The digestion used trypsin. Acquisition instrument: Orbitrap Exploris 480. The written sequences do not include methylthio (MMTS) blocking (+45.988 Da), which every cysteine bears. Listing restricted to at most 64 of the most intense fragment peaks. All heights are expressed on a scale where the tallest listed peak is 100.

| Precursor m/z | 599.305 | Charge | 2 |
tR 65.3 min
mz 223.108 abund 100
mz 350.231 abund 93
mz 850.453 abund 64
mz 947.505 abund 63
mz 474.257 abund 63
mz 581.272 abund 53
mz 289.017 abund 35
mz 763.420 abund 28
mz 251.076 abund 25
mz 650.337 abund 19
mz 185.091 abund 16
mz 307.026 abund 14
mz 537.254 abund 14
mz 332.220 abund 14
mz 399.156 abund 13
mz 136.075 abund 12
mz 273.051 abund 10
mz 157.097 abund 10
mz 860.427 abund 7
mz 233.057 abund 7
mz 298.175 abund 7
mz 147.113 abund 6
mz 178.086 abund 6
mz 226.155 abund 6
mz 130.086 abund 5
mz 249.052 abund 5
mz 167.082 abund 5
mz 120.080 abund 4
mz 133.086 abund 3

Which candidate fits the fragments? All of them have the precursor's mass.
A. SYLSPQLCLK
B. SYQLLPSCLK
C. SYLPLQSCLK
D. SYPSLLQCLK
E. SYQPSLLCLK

Candidate D. b and y ions matched: 4 for A, 3 for B, 3 for C, 7 for D and 3 for E.

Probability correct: 99%
Peak annotations:
mz,ion
130.09,y1-NH3
136.08,Y immonium
147.11,y1
157.10,internal PS-CO
167.08,internal PS-H2O
185.09,internal PS
223.11,a2
298.18,internal PSL
474.26,y8++
537.25,y4
650.34,y5
763.42,y6
850.45,y7
947.51,y8